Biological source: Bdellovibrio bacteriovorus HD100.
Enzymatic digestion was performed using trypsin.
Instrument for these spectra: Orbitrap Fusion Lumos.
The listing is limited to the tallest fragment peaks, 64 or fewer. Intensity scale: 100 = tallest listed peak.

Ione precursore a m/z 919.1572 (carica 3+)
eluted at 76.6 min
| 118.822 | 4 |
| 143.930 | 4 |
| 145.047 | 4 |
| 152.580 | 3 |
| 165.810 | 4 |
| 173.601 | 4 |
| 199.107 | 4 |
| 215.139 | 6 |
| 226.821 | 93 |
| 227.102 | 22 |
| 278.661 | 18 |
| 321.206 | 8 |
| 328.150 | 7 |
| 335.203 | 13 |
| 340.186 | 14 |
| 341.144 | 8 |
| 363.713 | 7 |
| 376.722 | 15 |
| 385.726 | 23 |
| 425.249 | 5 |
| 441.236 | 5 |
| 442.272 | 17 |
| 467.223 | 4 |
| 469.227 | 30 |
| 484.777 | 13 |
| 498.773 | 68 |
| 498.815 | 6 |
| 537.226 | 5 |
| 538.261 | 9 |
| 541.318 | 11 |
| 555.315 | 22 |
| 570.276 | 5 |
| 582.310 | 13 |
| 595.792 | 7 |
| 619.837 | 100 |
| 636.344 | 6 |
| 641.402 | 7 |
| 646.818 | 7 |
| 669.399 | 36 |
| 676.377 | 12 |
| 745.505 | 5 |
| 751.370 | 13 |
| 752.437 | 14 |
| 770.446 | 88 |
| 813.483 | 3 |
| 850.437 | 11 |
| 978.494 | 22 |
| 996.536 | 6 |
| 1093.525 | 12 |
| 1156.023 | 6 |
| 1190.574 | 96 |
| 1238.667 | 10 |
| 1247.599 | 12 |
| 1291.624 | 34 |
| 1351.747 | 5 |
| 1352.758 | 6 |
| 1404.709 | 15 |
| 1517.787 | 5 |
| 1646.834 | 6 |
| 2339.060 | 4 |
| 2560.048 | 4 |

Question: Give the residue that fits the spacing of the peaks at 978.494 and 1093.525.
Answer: It works out to 115.031, which fits aspartate (D) (residue mass 115.027).

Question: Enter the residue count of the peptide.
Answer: 21 residues in total.

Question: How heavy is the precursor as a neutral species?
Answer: 2754.450 Da, which is the difference m/z − 1.00728 multiplied by 3.

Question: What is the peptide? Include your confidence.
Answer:
- (+304.21)-HNITPEIELITPDQVNVAYER, 99%

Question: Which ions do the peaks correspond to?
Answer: 199.11 internal TP, 215.14 internal IT, 227.10 internal PE, 278.66 b2(2+), 328.15 internal TPE, 335.20 b3(2+), 340.19 internal PEI, 341.14 internal PDQ, 376.72 b4-H2O(2+), 385.73 b4(2+), 425.25 b5-H2O(2+), 441.24 internal ITPE, 442.27 b1, 467.22 y3, 469.23 internal PEIE, 498.77 b6(2+), 538.26 y4, 555.32 b7(2+), 582.31 internal PEIEL, 595.79 y10(2+), 619.84 b8(2+), 641.40 a3, 669.40 b3, 676.38 b9(2+), 751.37 y6, 752.44 b4-H2O, 770.45 b4, 850.44 y7, 978.49 y8, 996.54 b6, 1093.53 y9, 1190.57 y10, 1238.67 b8, 1291.62 y11, 1351.75 b9, 1352.76 b9 13C, 1404.71 y12, 1517.79 y13, 1646.83 y14